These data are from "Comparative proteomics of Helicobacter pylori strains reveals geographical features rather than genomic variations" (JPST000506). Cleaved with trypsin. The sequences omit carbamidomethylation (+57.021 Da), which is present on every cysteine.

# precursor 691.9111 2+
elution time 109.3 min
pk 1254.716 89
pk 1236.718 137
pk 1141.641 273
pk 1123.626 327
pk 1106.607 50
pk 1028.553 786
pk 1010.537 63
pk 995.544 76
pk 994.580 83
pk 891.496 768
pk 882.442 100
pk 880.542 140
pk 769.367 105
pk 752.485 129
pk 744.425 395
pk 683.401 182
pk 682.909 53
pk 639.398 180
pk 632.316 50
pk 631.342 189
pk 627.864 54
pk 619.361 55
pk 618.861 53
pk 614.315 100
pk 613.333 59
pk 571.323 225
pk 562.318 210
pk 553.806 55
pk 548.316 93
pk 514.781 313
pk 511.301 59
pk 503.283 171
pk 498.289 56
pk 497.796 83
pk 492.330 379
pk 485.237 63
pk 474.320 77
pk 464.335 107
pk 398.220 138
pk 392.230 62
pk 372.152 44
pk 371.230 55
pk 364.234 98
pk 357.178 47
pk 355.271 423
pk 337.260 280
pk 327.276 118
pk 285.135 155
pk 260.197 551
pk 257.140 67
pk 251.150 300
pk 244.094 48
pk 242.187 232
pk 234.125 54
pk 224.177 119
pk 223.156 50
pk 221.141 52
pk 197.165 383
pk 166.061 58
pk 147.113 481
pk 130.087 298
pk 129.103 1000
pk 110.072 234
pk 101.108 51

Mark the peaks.
m/z 147.113: y1
m/z 260.197: y2
m/z 503.283: y4
m/z 631.342: y5
m/z 744.425: y6
m/z 891.496: y7
m/z 1028.553: y8
m/z 514.781: y8²⁺
m/z 1141.641: y9
m/z 571.323: y9²⁺
m/z 1254.716: y10
m/z 627.864: y10²⁺
m/z 242.187: b2
m/z 355.271: b3
m/z 492.330: b4
m/z 639.398: b5
m/z 752.485: b6
m/z 880.542: b7
m/z 994.580: b8
m/z 497.796: b8²⁺
m/z 1123.626: b9
m/z 562.318: b9²⁺
m/z 1236.718: b10
m/z 618.861: b10²⁺
m/z 129.103: y1-H2O
m/z 130.087: y1-NH3
m/z 371.230: y3-H2O
m/z 613.333: y5-H2O
m/z 614.315: y5-NH3
m/z 1010.537: y8-H2O
m/z 224.177: b2-H2O
m/z 337.260: b3-H2O
m/z 474.320: b4-H2O
m/z 1106.607: b9-NH3
m/z 553.806: b9-NH3²⁺
m/z 101.108: a1
m/z 327.276: a3
m/z 464.335: a4
m/z 682.909: precursor-H2O²⁺
m/z 683.401: precursor-NH3²⁺
m/z 223.156: int IH-CO
m/z 244.094: int NE
m/z 251.150: int IH
m/z 257.140: int HF-CO
m/z 285.135: int HF
m/z 357.178: int NEL
m/z 364.234: int LIH
m/z 372.152: int QNE
m/z 398.220: int IHF
m/z 485.237: int LQNE
m/z 511.301: int LIHF
m/z 110.072: imm(H)
m/z 619.361: b10²⁺ isotope

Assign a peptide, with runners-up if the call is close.
* KLIHFLQNELK	0.99

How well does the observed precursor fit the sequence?
Compared with the calculated m/z (691.9114), the error amounts to -0.4 ppm.

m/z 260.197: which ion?
The ion observed at m/z 260.197 is y2. It represents the last 2 residues (LK), charge 1+.